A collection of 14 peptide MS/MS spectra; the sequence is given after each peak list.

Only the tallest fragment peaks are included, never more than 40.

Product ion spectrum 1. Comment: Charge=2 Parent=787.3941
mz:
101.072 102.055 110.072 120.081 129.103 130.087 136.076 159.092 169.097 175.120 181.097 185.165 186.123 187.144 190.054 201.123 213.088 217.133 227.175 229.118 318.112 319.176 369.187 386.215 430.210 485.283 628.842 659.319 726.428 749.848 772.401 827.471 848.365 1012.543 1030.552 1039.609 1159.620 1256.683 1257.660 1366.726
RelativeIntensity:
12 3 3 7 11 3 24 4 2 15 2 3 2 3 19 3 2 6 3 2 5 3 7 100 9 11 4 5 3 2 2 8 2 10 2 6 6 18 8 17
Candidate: [+42.0106]-M[+15.9949]QPFGQTQLVPNR
Confidence in the match: 99%
PTMs: acetylation on the N-terminus and oxidation on M1
Theoretical neutral mass: 1572.7719 Da
Precursor mass error: +1.1 ppm
Share of listed intensity explained: 72%
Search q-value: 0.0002
Order taken from the database: G5-Q6, Q8-L9, P11-N12
Assigned peaks: {"imm. Q": 101.072, "imm. F": 120.081, "y1": 175.120, "b1": 190.054, "b2": 318.112, "y3-17": 369.187, "y3": 386.215, "int. QPFG": 430.210, "y4": 485.283, "y11(2+)": 628.842, "int. PFGQTQ": 659.319, "y6": 726.428, "y7": 827.471, "b7": 848.365, "y9": 1012.543, "y10": 1159.620, "y11": 1256.683, "y12-18": 1366.726}

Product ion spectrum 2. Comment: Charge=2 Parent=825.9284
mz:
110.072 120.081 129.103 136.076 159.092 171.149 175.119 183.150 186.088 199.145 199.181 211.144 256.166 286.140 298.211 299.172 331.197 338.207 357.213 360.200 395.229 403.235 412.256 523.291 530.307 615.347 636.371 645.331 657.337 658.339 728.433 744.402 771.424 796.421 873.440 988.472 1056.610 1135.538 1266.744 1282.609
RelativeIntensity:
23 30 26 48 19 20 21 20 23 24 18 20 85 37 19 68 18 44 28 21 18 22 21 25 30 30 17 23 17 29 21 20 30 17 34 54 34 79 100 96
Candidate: AAIIFFDEVDAVGGAR
Confidence in the match: 99%
PTMs: none
Theoretical neutral mass: 1649.8413 Da
Precursor mass error: +0.6 ppm
Share of listed intensity explained: 43%
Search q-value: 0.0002
Order taken from the database: A1-I3, A11-V12, G13-A15
Assigned peaks: {"imm. F": 120.081, "y1": 175.119, "int. GGA": 186.088, "b3": 256.166, "int. VDA": 286.140, "int. AII": 298.211, "y4": 360.200, "y6": 530.307, "y7": 645.331, "y8": 744.402, "y9": 873.440, "y10": 988.472, "y11": 1135.538, "y12": 1282.609}

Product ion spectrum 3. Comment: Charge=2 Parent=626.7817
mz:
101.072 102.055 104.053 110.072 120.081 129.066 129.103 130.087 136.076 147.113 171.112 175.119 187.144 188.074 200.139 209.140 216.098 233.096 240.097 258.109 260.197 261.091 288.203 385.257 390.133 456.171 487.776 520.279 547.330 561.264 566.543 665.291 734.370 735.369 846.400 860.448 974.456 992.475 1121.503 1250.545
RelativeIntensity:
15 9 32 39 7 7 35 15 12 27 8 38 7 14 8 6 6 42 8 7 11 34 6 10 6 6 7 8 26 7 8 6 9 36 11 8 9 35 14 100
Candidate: MEEQSQEMIK
Confidence in the match: 99%
PTMs: none
Theoretical neutral mass: 1251.5475 Da
Precursor mass error: +1.1 ppm
Share of listed intensity explained: 52%
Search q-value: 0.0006
Order taken from the database: S5-Q6, E7-M8
Assigned peaks: {"imm. Q": 101.072, "imm. E": 102.055, "imm. M": 104.053, "y1-18": 129.103, "y1-17": 130.087, "y1": 147.113, "int. QS": 216.098, "a2": 233.096, "int. EQ-18": 240.097, "int. EQ": 258.109, "y2": 260.197, "b2": 261.091, "b3": 390.133, "y4": 520.279, "y9(2+)": 561.264, "y6": 735.369, "y7-17": 846.400, "y8-18": 974.456, "y8": 992.475, "y9": 1121.503}

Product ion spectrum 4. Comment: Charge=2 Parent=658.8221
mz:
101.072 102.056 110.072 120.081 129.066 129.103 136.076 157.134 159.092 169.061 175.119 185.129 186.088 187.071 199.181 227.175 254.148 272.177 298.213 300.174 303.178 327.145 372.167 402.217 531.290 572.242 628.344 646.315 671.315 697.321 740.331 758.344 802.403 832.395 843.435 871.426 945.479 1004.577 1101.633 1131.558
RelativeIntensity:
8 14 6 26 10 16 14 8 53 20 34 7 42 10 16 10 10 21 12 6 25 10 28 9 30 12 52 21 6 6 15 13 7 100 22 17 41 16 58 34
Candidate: GQWIWDQIDR
Confidence in the match: 99%
PTMs: none
Theoretical neutral mass: 1315.6309 Da
Precursor mass error: -1.0 ppm
Share of listed intensity explained: 47%
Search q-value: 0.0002
Order taken from the database: G1-Q2, Q7-D9
Assigned peaks: {"imm. Q": 101.072, "imm. W": 159.092, "b2-17": 169.061, "y1": 175.119, "b2": 186.088, "b3": 372.167, "y4": 531.290, "y5": 646.315, "y6": 832.395, "y7": 945.479, "y8": 1131.558}

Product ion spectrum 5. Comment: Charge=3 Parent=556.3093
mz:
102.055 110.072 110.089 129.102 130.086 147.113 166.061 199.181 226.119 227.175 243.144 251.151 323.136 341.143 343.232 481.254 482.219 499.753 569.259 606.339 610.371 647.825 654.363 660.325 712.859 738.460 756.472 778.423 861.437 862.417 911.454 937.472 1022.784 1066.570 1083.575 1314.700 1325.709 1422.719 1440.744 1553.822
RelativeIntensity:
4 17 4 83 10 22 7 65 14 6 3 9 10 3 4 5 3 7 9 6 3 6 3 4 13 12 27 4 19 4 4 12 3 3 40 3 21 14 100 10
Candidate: LIDNKPDDERKPVK
Confidence in the match: 99%
PTMs: none
Theoretical neutral mass: 1665.9050 Da
Precursor mass error: +0.7 ppm
Share of listed intensity explained: 73%
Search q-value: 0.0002
Order taken from the database: P6-D8, E9-K11, P12-V13
Assigned peaks: {"imm. E": 102.055, "y1-18": 129.102, "y1-17": 130.086, "y1": 147.113, "a2": 199.181, "b2": 227.175, "int. NK": 243.144, "y3": 343.232, "y10(2+)": 606.339, "y11-18(2+)": 654.363, "y6-18": 738.460, "y6": 756.472, "b8": 911.454, "y9": 1083.575, "y11": 1325.709, "y12-18": 1422.719, "y12": 1440.744, "y13": 1553.822}

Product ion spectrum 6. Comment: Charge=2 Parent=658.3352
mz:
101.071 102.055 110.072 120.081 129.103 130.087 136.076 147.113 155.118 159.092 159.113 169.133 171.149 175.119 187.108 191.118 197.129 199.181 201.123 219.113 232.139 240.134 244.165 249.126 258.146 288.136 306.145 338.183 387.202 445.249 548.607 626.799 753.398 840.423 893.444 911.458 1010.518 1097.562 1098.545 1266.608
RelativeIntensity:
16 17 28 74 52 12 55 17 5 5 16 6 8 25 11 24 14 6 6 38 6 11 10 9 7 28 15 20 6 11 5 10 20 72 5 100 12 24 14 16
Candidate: FASVASSSFVTGR
Confidence in the match: 99%
PTMs: none
Theoretical neutral mass: 1314.6568 Da
Precursor mass error: -0.7 ppm
Share of listed intensity explained: 60%
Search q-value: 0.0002
Order taken from the database: F1-A2, S7-T11
Assigned peaks: {"imm. F": 120.081, "int. SV-28": 159.113, "y1": 175.119, "int. SV": 187.108, "a2": 191.118, "int. VT": 201.123, "b2": 219.113, "y2": 232.139, "int. ASV-18": 240.134, "int. ASV": 258.146, "b3-18": 288.136, "b3": 306.145, "b4-18": 387.202, "y7": 753.398, "y8": 840.423, "y9-18": 893.444, "y9": 911.458, "y10": 1010.518, "y11": 1097.562}

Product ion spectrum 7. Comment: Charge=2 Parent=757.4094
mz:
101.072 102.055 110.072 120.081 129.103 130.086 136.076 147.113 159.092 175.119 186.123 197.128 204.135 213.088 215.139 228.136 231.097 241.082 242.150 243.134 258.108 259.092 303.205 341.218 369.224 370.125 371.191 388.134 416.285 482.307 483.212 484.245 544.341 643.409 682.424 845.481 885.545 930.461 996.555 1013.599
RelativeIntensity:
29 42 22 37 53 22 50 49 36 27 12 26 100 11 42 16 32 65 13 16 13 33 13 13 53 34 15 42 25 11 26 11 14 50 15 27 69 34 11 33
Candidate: EEELQEIVQLVGK
Confidence in the match: 99%
PTMs: none
Theoretical neutral mass: 1512.8035 Da
Precursor mass error: +0.5 ppm
Share of listed intensity explained: 71%
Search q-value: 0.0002
Order taken from the database: E6-I7
Assigned peaks: {"imm. Q": 101.072, "a1": 102.055, "y1-18": 129.103, "y1-17": 130.086, "y1": 147.113, "y2-18": 186.123, "y2": 204.135, "int. EL-28": 215.139, "int. VQ": 228.136, "a2": 231.097, "b2-18": 241.082, "int. LQ": 242.150, "int. EL": 243.134, "int. QE": 258.108, "b2": 259.092, "y3": 303.205, "int. IVQ": 341.218, "b3-18": 370.125, "int. ELQ": 371.191, "b3": 388.134, "y4": 416.285, "b4-18": 483.212, "y5": 544.341, "y6": 643.409, "y8": 885.545, "y9-17": 996.555, "y9": 1013.599}

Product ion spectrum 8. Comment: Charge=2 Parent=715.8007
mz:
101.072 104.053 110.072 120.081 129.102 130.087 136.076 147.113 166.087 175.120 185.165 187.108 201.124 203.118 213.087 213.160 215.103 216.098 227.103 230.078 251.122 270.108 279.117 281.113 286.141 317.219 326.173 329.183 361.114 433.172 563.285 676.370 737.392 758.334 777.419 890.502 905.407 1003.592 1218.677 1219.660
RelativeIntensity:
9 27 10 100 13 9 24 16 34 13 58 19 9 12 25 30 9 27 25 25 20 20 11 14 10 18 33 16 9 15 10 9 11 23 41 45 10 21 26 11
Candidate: YGPDPEVFMNDF
Confidence in the match: 90%
PTMs: none
Theoretical neutral mass: 1429.5860 Da
Precursor mass error: +0.6 ppm
Share of listed intensity explained: 35%
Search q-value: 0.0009
Order taken from the database: Y1-D4, P5-V7, M9-N10
Assigned peaks: {"imm. M": 104.053, "imm. F": 120.081, "imm. Y": 136.076, "y1": 166.087, "int. GPD": 270.108, "y2": 281.113, "int. PEV": 326.173, "b4": 433.172, "b7": 758.334, "b8": 905.407}

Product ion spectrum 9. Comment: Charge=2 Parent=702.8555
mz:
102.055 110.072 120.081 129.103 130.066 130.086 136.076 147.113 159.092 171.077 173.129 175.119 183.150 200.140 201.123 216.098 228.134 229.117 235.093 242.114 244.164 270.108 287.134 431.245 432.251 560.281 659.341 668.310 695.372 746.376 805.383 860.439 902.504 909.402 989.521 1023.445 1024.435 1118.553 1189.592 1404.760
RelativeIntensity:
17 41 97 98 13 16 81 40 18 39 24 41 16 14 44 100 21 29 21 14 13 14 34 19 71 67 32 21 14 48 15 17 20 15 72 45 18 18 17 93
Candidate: TNAESTLQNLADK
Confidence in the match: 90%
PTMs: none
Theoretical neutral mass: 1403.6892 Da
Precursor mass error: +5.1 ppm
Share of listed intensity explained: 31%
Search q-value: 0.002
Order taken from the database: T1-N2, T6-D12
Assigned peaks: {"imm. E": 102.055, "y1-18": 129.103, "y1-17": 130.086, "y1": 147.113, "b2": 216.098, "b3-17": 270.108, "b3": 287.134, "y8": 902.504, "y9": 989.521, "y10": 1118.553, "y11": 1189.592}

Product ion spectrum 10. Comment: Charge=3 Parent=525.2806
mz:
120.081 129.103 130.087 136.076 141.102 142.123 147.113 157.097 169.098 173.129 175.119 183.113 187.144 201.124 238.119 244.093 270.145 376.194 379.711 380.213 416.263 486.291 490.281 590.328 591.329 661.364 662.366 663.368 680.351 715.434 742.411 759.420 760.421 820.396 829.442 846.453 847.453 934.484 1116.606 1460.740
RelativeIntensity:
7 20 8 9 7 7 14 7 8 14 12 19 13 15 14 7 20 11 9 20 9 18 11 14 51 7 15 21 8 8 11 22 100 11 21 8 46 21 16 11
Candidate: LTNEC[+57.0215]LQTKPLEK
Confidence in the match: 90%
PTMs: carbamidomethylation on C5
Theoretical neutral mass: 1572.8181 Da
Precursor mass error: +1.2 ppm
Share of listed intensity explained: 17%
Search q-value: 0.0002
Order taken from the database: N3-E4, C5-Q7, T8-K9, P10-E12
Assigned peaks: {"y1-18": 129.103, "y1-17": 130.087, "y1": 147.113, "a2": 187.144, "y4": 486.291, "y11(2+)": 680.351, "y6": 715.434, "y9": 1116.606, "y12": 1460.740}

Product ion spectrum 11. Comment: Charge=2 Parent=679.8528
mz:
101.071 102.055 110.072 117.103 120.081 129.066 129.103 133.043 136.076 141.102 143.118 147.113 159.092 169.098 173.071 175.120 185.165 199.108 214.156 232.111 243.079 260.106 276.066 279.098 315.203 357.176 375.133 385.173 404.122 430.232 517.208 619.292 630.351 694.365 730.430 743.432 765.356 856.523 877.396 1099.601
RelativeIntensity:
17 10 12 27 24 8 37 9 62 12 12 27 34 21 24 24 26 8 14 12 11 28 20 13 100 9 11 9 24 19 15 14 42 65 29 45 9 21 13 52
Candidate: VC[+57.0215]DQLLSLDPAK
Confidence in the match: 99%
PTMs: carbamidomethylation on C2
Theoretical neutral mass: 1357.6912 Da
Precursor mass error: -0.1 ppm
Share of listed intensity explained: 48%
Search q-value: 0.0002
Order taken from the database: V1-C2, S7-L8, P10-A11
Assigned peaks: {"imm. Q": 101.071, "y1-18": 129.103, "imm. C(cam)": 133.043, "y1": 147.113, "a2": 232.111, "b2": 260.106, "y3": 315.203, "int. DQL": 357.176, "b3": 375.133, "int. C[+57.0215]DQ": 404.122, "y4": 430.232, "int. C[+57.0215]DQL": 517.208, "y6": 630.351, "y7": 743.432, "y8": 856.523, "y10": 1099.601}

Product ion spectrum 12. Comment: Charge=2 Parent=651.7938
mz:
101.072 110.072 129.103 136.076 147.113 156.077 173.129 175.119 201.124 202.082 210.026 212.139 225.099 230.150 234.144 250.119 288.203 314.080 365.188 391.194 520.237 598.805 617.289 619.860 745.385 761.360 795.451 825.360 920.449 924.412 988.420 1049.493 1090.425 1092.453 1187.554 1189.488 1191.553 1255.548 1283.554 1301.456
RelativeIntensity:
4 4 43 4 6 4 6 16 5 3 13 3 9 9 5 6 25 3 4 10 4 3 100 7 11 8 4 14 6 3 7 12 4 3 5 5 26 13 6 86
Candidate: ISNYGM[+15.9949]QQMSK
Confidence in the match: 85%
PTMs: oxidation on M6
Theoretical neutral mass: 1301.5744 Da
Precursor mass error: -1.0 ppm
Share of listed intensity explained: 22%
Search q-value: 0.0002
Order taken from the database: G5-Q8
Assigned peaks: {"imm. Q": 101.072, "y1-18": 129.103, "imm. Y": 136.076, "y1": 147.113, "a2": 173.129, "b2": 201.124, "y2": 234.144, "y3": 365.188, "y7-64": 761.360, "y7": 825.360, "y8": 988.420, "y10": 1189.488}

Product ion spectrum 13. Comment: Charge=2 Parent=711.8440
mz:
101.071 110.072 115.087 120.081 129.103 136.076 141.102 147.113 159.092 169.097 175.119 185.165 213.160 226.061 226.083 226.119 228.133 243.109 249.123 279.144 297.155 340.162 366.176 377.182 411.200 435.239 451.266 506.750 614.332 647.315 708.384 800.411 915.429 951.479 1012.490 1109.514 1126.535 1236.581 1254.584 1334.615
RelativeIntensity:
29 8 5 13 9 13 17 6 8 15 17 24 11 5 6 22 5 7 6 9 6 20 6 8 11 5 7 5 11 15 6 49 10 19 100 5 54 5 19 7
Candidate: APQNPDWYYIR
Confidence in the match: 99%
PTMs: none
Theoretical neutral mass: 1421.6728 Da
Precursor mass error: +0.5 ppm
Share of listed intensity explained: 74%
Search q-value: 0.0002
Order taken from the database: A1-P2, Y9-I10
Assigned peaks: {"imm. Q": 101.071, "imm. Y": 136.076, "a2": 141.102, "imm. W": 159.092, "b2": 169.097, "y1": 175.119, "int. PQ": 226.119, "int. QN": 243.109, "b3-18": 279.144, "b3": 297.155, "int. PQN": 340.162, "b4": 411.200, "y3": 451.266, "y7(2+)": 506.750, "y4": 614.332, "y5": 800.411, "y6": 915.429, "y7": 1012.490, "y8-17": 1109.514, "y8": 1126.535, "y9-18": 1236.581, "y9": 1254.584, "y10-17": 1334.615}

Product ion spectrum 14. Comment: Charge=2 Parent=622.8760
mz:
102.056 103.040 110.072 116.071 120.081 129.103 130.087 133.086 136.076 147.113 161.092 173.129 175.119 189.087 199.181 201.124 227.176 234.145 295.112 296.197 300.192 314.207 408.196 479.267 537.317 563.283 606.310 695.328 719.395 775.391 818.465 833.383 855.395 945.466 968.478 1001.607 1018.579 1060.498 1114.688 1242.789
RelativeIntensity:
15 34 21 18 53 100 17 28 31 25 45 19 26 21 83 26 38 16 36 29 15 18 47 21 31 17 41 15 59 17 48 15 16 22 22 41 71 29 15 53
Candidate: LLSLVLSEGVSK
Confidence in the match: 99%
PTMs: none
Theoretical neutral mass: 1243.7388 Da
Precursor mass error: -1.0 ppm
Share of listed intensity explained: 44%
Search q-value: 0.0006
Order taken from the database: S7-V10
Assigned peaks: {"imm. E": 102.056, "y1-18": 129.103, "y1-17": 130.087, "y1": 147.113, "a2": 199.181, "b2": 227.176, "y2": 234.145, "b3-18": 296.197, "int. SLV": 300.192, "b3": 314.207, "y6": 606.310, "y7": 719.395, "y8": 818.465, "y10": 1018.579}

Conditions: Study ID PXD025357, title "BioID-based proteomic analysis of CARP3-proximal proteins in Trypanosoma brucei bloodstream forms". The sample material stems from Trypanosoma brucei. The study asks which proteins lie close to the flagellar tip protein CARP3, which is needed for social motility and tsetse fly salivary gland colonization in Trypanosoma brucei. The peptides come from proteins digested with trypsin. Acquisition instrument: Q Exactive. Fragment m/z values are singly charged equivalents where a charge could be assigned, and as recorded otherwise.